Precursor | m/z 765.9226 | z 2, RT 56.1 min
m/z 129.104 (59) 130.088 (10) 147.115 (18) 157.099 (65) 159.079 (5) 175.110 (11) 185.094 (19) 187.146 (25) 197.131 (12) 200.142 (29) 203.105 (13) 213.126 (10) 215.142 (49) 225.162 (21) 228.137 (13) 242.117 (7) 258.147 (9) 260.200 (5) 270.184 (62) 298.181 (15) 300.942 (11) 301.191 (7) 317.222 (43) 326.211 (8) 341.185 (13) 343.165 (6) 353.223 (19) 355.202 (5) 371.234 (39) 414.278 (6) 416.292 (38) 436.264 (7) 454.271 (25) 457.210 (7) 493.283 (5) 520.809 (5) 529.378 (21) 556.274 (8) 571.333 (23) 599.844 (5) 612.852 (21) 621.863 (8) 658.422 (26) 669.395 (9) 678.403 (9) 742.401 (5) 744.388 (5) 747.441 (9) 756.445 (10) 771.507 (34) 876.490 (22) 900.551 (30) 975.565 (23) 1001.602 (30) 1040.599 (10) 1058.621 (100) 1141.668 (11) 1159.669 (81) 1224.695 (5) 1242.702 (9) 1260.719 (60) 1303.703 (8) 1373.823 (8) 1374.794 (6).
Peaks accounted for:
m/z 129.10: y1-H2O+
m/z 130.09: y1-NH3+
m/z 147.12: y1+
m/z 200.14: a2+
m/z 228.14: b2+
m/z 301.19: y3+
m/z 343.17: b3+
m/z 414.28: y4+
m/z 457.21: b4+
m/z 556.27: b5+
m/z 876.49: y8+
m/z 975.57: y9+
m/z 1303.70: y12+
Candidates: {"NIDNVVGYIEIGPK": 0.90}
Modifications: none | Molecular formula: C69H111N17O22 | Share of listed intensity explained: 17% | Backbone bonds with an ion: 8 of 13 | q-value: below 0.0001 | Order not shown by the fragments: N1-I2, G7-E10, G12-P13
Probable second peptide in the scan: GVLTTGTEIEIVGLK, charge 2, m/z 765.45; its peaks: b2+ 157.10, y2+ 260.20, b3+ 270.18, y3+ 317.22, b4+ 371.23, y4+ 416.29, y5+ 529.38, y6+ 658.42, y7+ 771.51, y8+ 900.55, y9+ 1001.60, y10+ 1058.62, y11+ 1159.67, y12+ 1260.72

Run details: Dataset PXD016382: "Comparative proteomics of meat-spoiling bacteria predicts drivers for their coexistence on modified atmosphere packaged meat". Experimental condition: material: bacterial cells; medium: meat simulation medium; time: exponential growth phase. Digestion of the proteins employed trypsin. Measured on Q Exactive HF-X (HCD).